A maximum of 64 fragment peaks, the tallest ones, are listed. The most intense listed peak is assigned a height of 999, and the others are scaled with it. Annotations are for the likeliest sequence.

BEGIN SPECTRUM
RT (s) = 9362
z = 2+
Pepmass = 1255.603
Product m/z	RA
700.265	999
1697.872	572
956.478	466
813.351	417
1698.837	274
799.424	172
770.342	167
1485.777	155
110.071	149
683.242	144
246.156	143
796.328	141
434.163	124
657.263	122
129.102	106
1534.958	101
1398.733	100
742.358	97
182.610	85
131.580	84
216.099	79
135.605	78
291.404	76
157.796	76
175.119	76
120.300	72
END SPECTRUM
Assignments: {"175.119": "y1 +R", "246.156": "y2 +A", "956.478": "y10", "1398.733": "y14", "1485.777": "y15 +S", "1697.872": "y17 +PD", "434.163": "b3 +(+43.01)-FNE", "700.265": "b5 +EH", "813.351": "b6 +I", "742.358": "y8-H2O", "683.242": "b5-NH3", "796.328": "b6-NH3", "110.071": "immonium H"}
Sequence: (+43.01)-FNEEHIPDSPFVVPVASPSGDAR, 40%
Measured neutral mass: 2509.191 Da

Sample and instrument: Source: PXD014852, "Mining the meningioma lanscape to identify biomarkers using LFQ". The sample was obtained from Homo sapiens. Proteolytic enzyme: trypsin. For these measurements the instrument was Q Exactive and fragmentation was done by HCD.